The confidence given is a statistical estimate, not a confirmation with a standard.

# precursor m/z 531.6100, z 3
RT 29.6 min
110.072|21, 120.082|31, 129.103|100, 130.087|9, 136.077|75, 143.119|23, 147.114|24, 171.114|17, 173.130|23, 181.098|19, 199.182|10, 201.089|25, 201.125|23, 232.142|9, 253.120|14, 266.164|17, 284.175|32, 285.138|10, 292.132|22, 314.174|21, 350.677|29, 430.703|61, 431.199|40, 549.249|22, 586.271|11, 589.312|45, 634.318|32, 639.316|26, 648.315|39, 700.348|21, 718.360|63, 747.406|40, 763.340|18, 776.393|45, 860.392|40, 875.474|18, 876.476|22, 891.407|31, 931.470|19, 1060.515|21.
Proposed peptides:
- LKYQEGGVESAFHK: confident
PTMs: none
Calculated monoisotopic mass: 1591.7995 Da
Error: +5.5 ppm
Bond coverage: 7 of 13
Neutral mass: 1591.808 Da
Ion assignments: y1 at 147.114, y2 at 284.175, y5 at 589.312, y6 at 718.360, y9 at 931.470, y10 at 1060.515, b7 at 776.393, b8 at 875.474, y1-H2O at 129.103, y1-NH3 at 130.087, y2-H2O at 266.164, y6-H2O at 700.348, y6-H2O++ at 350.677, y11-NH3++ at 586.271, imm H at 110.072, imm F at 120.082, imm Y at 136.077

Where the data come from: Organism of origin: Homo sapiens. Precursors were fragmented using HCD.